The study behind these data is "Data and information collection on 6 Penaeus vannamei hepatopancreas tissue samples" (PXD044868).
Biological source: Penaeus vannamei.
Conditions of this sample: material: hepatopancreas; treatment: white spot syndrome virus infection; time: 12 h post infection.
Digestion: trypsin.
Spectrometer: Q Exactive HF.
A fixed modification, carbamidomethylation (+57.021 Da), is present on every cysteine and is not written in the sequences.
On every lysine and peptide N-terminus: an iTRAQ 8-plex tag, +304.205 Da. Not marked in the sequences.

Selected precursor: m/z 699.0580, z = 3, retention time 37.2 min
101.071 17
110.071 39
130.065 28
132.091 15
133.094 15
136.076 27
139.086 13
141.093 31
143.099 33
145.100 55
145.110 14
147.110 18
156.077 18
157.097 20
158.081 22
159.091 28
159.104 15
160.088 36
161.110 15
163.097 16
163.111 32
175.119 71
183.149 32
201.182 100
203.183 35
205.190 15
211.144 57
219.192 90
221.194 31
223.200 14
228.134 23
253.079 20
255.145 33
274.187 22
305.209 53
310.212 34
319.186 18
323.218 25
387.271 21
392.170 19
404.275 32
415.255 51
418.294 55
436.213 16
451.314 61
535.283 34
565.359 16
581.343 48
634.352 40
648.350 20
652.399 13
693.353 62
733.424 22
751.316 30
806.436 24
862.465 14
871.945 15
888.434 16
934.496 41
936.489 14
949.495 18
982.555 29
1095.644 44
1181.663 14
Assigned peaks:
ion	m/z
y1 +K	451.314
y3 +GG	565.359
y4 +S	652.399
y9^2	581.343
b3 +MEQ	693.353
b4 +I	806.436
b5 +Q	934.496
imm(Q)	101.071
Peptide: MEQIQPPLTTSGGK
ID confidence: 75%
Neutral mass: 2094.152 Da